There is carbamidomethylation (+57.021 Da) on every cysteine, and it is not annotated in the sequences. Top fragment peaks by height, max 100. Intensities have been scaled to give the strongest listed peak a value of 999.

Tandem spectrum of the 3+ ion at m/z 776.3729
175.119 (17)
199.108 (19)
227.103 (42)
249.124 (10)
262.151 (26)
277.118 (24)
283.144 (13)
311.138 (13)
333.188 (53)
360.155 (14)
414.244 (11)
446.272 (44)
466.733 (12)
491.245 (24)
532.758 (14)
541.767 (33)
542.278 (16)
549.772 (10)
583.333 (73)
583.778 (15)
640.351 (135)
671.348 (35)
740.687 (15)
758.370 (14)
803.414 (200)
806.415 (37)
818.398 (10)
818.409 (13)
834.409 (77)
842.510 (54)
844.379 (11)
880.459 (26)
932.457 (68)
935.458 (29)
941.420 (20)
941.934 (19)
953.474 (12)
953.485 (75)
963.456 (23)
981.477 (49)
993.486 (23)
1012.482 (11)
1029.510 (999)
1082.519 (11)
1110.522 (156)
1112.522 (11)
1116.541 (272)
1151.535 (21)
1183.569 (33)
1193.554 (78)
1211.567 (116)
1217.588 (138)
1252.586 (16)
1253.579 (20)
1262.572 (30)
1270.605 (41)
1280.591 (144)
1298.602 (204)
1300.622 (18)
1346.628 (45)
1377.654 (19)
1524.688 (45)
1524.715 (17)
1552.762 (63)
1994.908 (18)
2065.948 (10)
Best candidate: RKEQEYFETSPEYGHLASR - 99%
Chemical formula: C102H151N29O34
Explained intensity: 87%
Cleavages seen: 15 of 18
Source protein: Phragmoplastin DRP1C (DRP1C, Q8LF21)
Position in protein: 260-278
Taxon: Arabidopsis thaliana
Assigned peaks:
ion	m/z
y1 +R	175.12
y2 +S	262.15
y3 +A	333.19
y4 +L	446.27
y5 +H	583.33
y6 +G	640.35
y7 +Y	803.41
y8 +E	932.46
y8^2	466.73
y9 +P	1029.51
y10 +S	1116.54
y11 +T	1217.59
y12 +E	1346.63
b3 +RKE	414.24
b5 +QE	671.35
b6 +Y	834.41
b7 +F	981.48
b7^2	491.25
b8 +E	1110.52
b9 +T	1211.57
b10 +S	1298.60
b12 +PE	1524.69
b13^2 +Y	844.38
b15^2 +GH	941.42
b16 +L	1994.91
b17 +A	2065.95
y9-NH3	1012.48
y10-H2O^2	549.77
b7-H2O	963.46
b9-H2O	1193.55
b10-H2O	1280.59
b11-H2O	1377.65
a6	806.42
a7	953.49
a8	1082.52
a9	1183.57
a10	1270.61
internal-PE-CO	199.11
internal-PE	227.10
internal-FE-CO	249.12
internal-FE	277.12
internal-YF-CO	283.14
internal-YF	311.14

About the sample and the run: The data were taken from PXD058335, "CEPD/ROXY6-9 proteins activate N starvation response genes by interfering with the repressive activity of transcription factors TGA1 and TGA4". The sample material stems from Arabidopsis thaliana. The peptides result from digestion with trypsin. Instrument for these spectra: Q Exactive HF. The peak lists were processed by MaxQuant, which moves fragments of known charge to their 1+ m/z.